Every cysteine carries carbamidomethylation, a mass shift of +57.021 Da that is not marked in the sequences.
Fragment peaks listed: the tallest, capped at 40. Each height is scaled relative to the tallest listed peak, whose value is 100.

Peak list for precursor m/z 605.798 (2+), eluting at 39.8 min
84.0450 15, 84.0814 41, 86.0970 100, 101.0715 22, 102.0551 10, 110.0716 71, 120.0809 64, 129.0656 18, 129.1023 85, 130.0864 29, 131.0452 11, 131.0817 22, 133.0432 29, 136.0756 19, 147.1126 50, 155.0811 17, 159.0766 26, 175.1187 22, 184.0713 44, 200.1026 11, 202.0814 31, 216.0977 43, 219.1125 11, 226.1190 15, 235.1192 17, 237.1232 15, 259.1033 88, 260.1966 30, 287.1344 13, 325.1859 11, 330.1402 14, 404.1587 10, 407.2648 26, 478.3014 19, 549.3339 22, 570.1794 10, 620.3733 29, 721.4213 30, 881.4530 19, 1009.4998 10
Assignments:
147.11,y1 +K
260.20,y2 +L
407.26,y3 +F
478.30,y4 +A
549.33,y5 +A
620.37,y6 +A
721.42,y7 +T
881.45,y8 +C
131.05,b1 +(carb)-S
202.08,b2 +A
259.10,b3 +G
330.14,b4 +A
129.10,y1-H2O
130.09,y1-NH3
184.07,b2-H2O
101.07,int. AG-CO
129.07,int. AG
200.10,int. AGA
219.11,int. AF
404.16,int. ACTA
84.08,immonium K-NH3
86.10,immonium L/I
120.08,immonium F
133.04,immonium C(cam)
Putative IDs:
1. (carb)-SAGACTAAAFLK | very strong
Formula: C51H83N15O17S
Theoretical neutral mass: 1209.5812 Da
Bond coverage: 11 of 11
Protein match: Cytosol aminopeptidase (LAP3, P28838)
Position in protein: 458-469
Organism: Homo sapiens
Neutral mass: 1209.581 Da
Order taken from the database: none

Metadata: Sample source (organism): Homo sapiens. Sample details: material: lung tissue; clinical group: lung squamous cell carcinoma tumor; method: label-free LC-MS/MS, Q Exactive, basic reversed-phase fractionation; fraction: bRPLC fraction 06. Enzymatic digestion was performed using trypsin. Fragmentation by HCD.